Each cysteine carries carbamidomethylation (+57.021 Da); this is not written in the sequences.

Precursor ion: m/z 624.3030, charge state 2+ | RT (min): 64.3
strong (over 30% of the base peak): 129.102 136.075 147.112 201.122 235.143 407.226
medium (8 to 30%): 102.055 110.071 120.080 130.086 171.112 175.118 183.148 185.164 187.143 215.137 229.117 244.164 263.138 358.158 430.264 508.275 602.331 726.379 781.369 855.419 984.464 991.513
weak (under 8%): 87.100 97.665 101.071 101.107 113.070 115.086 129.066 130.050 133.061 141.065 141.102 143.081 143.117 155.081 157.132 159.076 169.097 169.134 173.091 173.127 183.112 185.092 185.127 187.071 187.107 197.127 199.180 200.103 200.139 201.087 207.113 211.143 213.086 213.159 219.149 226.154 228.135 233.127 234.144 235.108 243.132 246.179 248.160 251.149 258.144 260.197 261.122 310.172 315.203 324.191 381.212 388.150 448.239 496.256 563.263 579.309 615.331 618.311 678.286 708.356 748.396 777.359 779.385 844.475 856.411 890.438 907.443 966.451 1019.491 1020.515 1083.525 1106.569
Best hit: DIELVDDSN[Deamidated]VK (prob. 95%)
Precursor mass error: -1.1 ppm; Matched intensity: 25%; Bond coverage: 8 of 10; Order not shown by the fragments: D1-I2, S8-N9
Fragment annotation: imm K = 101.107 | imm E = 102.055 | y1-18 = 129.102 | y1-17 = 130.086 | y1 = 147.112 | a2 = 201.122 | b2 = 229.117 | y2 = 246.179 | b3 = 358.158 | y4 = 448.239 | y5 = 563.263 | y6 = 678.286 | y7 = 777.359 | y8 = 890.438 | y9 = 1019.491

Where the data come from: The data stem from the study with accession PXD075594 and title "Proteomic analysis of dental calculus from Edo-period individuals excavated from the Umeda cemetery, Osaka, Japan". Sample details: organism: Homo sapiens; material: dental calculus (archaeological). The digest was prepared with trypsin. Fragmentation was carried out by HCD, with Q Exactive Plus as the instrument.